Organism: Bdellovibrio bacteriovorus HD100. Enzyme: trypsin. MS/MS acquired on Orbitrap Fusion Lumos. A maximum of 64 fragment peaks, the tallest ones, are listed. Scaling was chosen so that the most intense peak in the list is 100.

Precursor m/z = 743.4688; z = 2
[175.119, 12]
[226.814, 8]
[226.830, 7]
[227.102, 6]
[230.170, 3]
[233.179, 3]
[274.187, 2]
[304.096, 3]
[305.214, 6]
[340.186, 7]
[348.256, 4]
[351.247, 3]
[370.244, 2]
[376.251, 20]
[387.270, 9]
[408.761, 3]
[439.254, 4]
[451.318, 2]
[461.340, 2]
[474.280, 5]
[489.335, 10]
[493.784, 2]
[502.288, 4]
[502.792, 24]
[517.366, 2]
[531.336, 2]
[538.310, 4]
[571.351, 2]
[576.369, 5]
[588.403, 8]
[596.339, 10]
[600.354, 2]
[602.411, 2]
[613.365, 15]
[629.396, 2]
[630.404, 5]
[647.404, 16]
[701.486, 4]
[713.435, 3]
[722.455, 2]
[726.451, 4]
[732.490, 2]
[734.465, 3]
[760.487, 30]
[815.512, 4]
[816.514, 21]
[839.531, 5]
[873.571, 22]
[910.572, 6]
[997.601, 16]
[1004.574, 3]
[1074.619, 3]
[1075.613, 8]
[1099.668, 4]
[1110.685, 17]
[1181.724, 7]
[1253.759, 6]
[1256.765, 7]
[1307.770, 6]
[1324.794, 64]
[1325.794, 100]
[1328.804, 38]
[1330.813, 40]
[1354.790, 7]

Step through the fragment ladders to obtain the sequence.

Neutral precursor mass: 1484.923 Da, from m/z 743.4688 at charge 2+.

y series, read from the C-terminus, starting from water plus a proton (19.018):
y1 175.119: +156.101 = R
y2 274.187: +99.068 = V
y3 387.270: +113.083 = L/I
y5 613.365: +226.095 = maybe E + P; order not shown
y6 726.451: +113.086 = L/I
y7 839.531: +113.080 = L/I
y8 910.572: +71.041 = A
y9 997.601: +87.029 = S
y10 1110.685: +113.084 = L/I
Step from the final y ion to the whole peptide (MH+): 375.25 = A with the terminal +304.21

The b ladder begins at 1.007 (a proton) and is read from the N-terminus:
b1 376.251: +375.244 = A with the terminal +304.21
b2 489.335: +113.084 = L/I
b3 576.369: +87.034 = S
b4 647.404: +71.035 = A
b5 760.487: +113.083 = L/I
b6 873.571: +113.084 = L/I
b8 1099.668: +226.097 = maybe E + P; order not shown
Final b -> MH+ less water: 368.25 = a gap (residues unknown)

From these steps alone: (tmtpro)-ALSALL[226.097 Da]LVR. Read L as L or I.

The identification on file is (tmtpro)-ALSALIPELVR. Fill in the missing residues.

The gap of 226.097 is PE, calculated 226.095.
Total: 1484.925 Da calculated, 1484.923 Da from the precursor.

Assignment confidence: 0.99
Fragment ions: 760.487 b5 | 873.571 b6 | 376.251 b1 | 1110.685 y10 | 997.601 y9 | 647.404 b4 | 613.365 y5 | 175.119 y1 | 489.335 b2 | 596.339 y5-NH3 | 387.270 y3 | 340.186 internal IPE | 910.572 y8 | 305.214 intact tag | 576.369 b3 | 839.531 y7 | 348.256 a1 | 1099.668 b8 | 439.254 internal PELV | 726.451 y6 | 734.465 precursor-H2O 2+ | 629.396 b4-H2O | 370.244 y3-NH3 | 732.490 a5 | 274.187 y2 | 461.340 a2